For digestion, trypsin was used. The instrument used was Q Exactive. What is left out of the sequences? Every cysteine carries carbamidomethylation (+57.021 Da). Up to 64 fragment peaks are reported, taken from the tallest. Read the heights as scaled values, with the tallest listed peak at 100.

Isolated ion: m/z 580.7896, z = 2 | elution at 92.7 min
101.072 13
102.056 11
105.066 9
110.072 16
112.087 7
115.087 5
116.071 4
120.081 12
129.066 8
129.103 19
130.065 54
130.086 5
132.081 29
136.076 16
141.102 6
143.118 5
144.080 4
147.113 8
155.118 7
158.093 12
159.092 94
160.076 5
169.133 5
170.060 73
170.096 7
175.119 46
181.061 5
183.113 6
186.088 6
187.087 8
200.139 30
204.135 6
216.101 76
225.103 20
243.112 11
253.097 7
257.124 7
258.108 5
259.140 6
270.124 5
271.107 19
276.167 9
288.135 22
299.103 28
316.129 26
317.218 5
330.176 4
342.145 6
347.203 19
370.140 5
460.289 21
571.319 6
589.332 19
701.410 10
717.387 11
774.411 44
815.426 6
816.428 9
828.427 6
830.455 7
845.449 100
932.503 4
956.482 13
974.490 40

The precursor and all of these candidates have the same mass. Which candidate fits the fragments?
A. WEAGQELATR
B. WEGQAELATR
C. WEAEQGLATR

A fits best.

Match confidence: very strong
Fragment matches: 175.12 (y1), 276.17 (y2), 347.20 (y3), 460.29 (y4), 589.33 (y5), 717.39 (y6), 774.41 (y7), 845.45 (y8), 974.49 (y9), 316.13 (b2), 158.09 (y1-NH3), 259.14 (y2-NH3), 330.18 (y3-NH3), 571.32 (y5-H2O), 828.43 (y8-NH3), 956.48 (y9-H2O), 288.14 (a2), 129.07 (int AG), 186.09 (int GQ), 257.12 (int AGQ), 258.11 (int QE), 101.07 (imm. Q), 102.06 (imm. E), 112.09 (imm. R-NH3), 159.09 (imm. W)